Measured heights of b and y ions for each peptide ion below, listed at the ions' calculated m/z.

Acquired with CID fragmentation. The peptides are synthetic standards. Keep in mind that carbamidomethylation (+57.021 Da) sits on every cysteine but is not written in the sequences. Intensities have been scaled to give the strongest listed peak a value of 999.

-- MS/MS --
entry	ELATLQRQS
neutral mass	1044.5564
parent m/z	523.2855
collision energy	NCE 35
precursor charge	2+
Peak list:
    234.11   102 y(2)
    243.13   220 b(2)
    259.64   17 y(4)²⁺
    314.17   237 b(3)
    316.18   51 y(5)²⁺
    366.70   203 y(6)²⁺
    390.21   863 y(3)
    402.22   305 y(7)²⁺
    406.73   68 b(7)²⁺
    415.22   237 b(4)
    458.76   288 y(8)²⁺
    470.76   914 b(8)²⁺
    518.27   440 y(4)
    528.30   51 b(5)
    631.35   999 y(5)
    656.36   372 b(6)
    732.40   779 y(6)
    803.44   694 y(7)
    812.46   220 b(7)
    916.52   51 y(8)

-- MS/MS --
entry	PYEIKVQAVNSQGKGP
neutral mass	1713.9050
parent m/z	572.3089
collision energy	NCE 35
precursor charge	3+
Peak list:
    173.09   70 y(2)
    261.12   160 b(2)
    287.15   20 y(6)²⁺
    301.19   30 y(3)
    316.18   10 b(5)²⁺
    344.17   20 y(7)²⁺
    358.21   100 y(4)
    365.71   10 b(6)²⁺
    390.17   160 b(3)
    393.71   10 y(8)²⁺
    429.23   40 y(9)²⁺
    465.26   120 b(8)²⁺
    486.27   50 y(5)
    493.26   30 y(10)²⁺
    503.25   190 b(4)
    514.79   320 b(9)²⁺
    542.79   50 y(11)²⁺
    606.84   170 y(12)²⁺
    615.33   70 b(11)²⁺
    631.34   60 b(5)
    663.38   160 y(13)²⁺
    679.36   80 b(12)²⁺
    687.34   390 y(7)
    707.87   90 b(13)²⁺
    727.90   999 y(14)²⁺
    730.41   90 b(6)
    771.92   430 b(14)²⁺
    786.41   80 y(8)
    800.43   509 b(15)²⁺
    809.43   559 y(15)²⁺
    857.45   80 y(9)
    858.47   80 b(7)
    929.51   60 b(8)
    985.51   30 y(10)
    1028.58   80 b(9)
    1084.57   20 y(11)
    1142.62   10 b(10)

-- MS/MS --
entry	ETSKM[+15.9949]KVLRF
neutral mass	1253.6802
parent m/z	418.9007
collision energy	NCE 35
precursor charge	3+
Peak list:
    267.67   500 y(4)²⁺
    435.27   999 y(3)
    512.80   999 y(8)²⁺

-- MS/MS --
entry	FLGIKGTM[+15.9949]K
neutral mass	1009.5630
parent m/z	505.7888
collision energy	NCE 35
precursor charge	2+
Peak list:
    261.16   238 b(2)
    290.66   24 y(5)²⁺
    318.18   190 b(3)
    375.71   523 y(7)²⁺
    431.27   71 b(4)
    432.74   333 b(8)²⁺
    452.22   238 y(4)
    580.31   357 y(5)
    693.40   71 y(6)
    717.43   24 b(7)
    750.42   999 y(7)
    863.50   24 y(8)
    864.46   119 b(8)

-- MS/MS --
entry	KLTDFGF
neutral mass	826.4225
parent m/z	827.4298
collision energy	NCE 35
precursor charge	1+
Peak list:
    242.19   40 b(2)
    343.23   170 b(3)
    370.18   200 y(3)
    458.26   829 b(4)
    485.20   30 y(4)
    586.25   240 y(5)
    605.33   999 b(5)
    662.35   589 b(6)
    699.33   270 y(6)

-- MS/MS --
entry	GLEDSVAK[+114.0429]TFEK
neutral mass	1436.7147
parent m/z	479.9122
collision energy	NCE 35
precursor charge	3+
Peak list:
    171.11   90 b(2)
    276.16   10 y(2)
    383.71   60 y(5)²⁺
    415.18   10 b(4)
    419.23   90 y(6)²⁺
    423.22   40 y(3)
    457.73   30 b(8)²⁺
    468.76   20 y(7)²⁺
    512.28   40 y(8)²⁺
    524.27   60 y(4)
    569.79   190 y(9)²⁺
    601.28   20 b(6)
    634.31   999 y(10)²⁺
    646.31   10 b(11)²⁺
    672.32   10 b(7)
    766.41   10 y(5)
    837.45   20 y(6)

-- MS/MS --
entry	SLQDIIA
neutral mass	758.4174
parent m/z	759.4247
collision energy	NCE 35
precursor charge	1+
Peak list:
    329.18   20 b(3)
    444.21   70 b(4)
    557.29   709 b(5)
    559.31   20 y(5)
    670.38   999 b(6)

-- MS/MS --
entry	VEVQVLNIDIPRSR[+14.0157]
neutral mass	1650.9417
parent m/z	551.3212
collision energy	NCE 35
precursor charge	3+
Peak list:
    229.12   190 b(2)
    265.16   20 y(4)²⁺
    321.71   290 y(5)²⁺
    328.19   60 b(3)
    379.22   20 y(6)²⁺
    435.76   50 y(7)²⁺
    456.25   70 b(4)
    492.78   110 y(8)²⁺
    529.32   30 y(4)
    598.86   380 y(10)²⁺
    642.40   30 y(5)
    662.89   549 y(11)²⁺
    668.40   30 b(6)
    712.42   999 y(12)²⁺
    732.41   30 b(13)²⁺
    776.94   90 y(13)²⁺
    782.44   20 b(7)
    1010.55   30 b(9)

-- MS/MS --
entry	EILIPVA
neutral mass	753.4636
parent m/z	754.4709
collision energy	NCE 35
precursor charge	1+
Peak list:
    243.13   90 b(2)
    286.18   999 y(3)
    356.22   500 b(3)
    399.26   90 y(4)
    469.30   969 b(4)
    512.34   60 y(5)
    566.35   50 b(5)
    625.43   40 y(6)
    665.42   290 b(6)

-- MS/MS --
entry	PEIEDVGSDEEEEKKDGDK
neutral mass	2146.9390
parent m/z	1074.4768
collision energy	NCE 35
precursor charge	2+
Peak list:
    319.16   40 y(3)
    340.19   40 b(3)
    434.19   80 y(4)
    469.23   140 b(4)
    539.26   30 y(9)²⁺
    562.28   70 y(5)
    584.26   320 b(5)
    683.32   70 b(6)
    690.38   100 y(6)
    704.81   30 y(12)²⁺
    740.35   30 b(7)
    782.85   70 y(14)²⁺
    819.42   60 y(7)
    827.38   20 b(8)
    840.37   60 y(15)²⁺
    857.89   40 b(15)²⁺
    904.89   80 y(16)²⁺
    915.40   110 b(16)²⁺
    942.41   240 b(9)
    943.91   120 b(17)²⁺
    948.46   70 y(8)
    961.43   330 y(17)²⁺
    1001.42   999 b(18)²⁺
    1025.95   40 y(18)²⁺
    1200.49   40 b(11)
    1206.55   210 y(10)
    1321.58   60 y(11)
    1329.53   40 b(12)
    1408.61   60 y(12)
    1458.58   40 b(13)
    1465.63   320 y(13)
    1564.70   210 y(14)
    1586.67   40 b(14)
    1679.72   80 y(15)
    1714.77   60 b(15)
    1808.77   20 y(16)
    1829.79   100 b(16)